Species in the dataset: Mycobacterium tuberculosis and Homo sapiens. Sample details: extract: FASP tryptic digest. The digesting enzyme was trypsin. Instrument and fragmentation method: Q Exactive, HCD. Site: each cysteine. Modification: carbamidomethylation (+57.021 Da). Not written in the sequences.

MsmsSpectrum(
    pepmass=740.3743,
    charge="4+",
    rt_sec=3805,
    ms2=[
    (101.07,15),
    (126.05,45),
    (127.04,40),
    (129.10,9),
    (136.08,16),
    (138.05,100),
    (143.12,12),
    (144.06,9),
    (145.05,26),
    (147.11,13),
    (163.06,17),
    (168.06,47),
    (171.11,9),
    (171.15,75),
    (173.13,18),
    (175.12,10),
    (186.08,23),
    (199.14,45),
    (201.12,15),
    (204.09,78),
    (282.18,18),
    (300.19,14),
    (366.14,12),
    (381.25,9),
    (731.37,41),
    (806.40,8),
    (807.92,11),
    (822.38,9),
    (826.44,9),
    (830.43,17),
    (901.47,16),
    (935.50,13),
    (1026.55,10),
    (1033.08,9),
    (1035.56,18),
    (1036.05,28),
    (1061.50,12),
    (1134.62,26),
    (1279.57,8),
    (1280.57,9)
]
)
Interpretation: VVTVAALGTN[Glycan:HexNAc2Hex3]ISIHKDEIGK as its M+1 isotope 90%
Chemical formula: C125H213N27O54; Theoretical neutral mass: 2956.4751 Da; Share of listed intensity explained: 61%; Bond coverage: 5 of 19; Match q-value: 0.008; Source protein: IgGFc-binding protein (FCGBP, Q9Y6R7); Taxon: Homo sapiens; Order not shown by the fragments: V4-I11, S12-I13, H14-G19
Assigned peaks: 147.11 is y1 +K, 826.44 is y7, 1026.55 is y9 +SI, 199.14 is b2 +VV, 300.19 is b3 +T, 129.10 is y1-18, 282.18 is b3-18, 381.25 is b4-18, 171.15 is a2, 138.05 is HexNAc fragment, 144.06 is HexNAc fragment, 168.06 is HexNAc-2H2O, 186.08 is HexNAc-H2O, 204.09 is HexNAc, 366.14 is HexHexNAc, 1033.08 is Y0^2, 1134.62 is Y1^2, 143.12 is internal-VA-28, 171.11 is internal-VA, 173.13 is internal-VT-28, 201.12 is internal-VT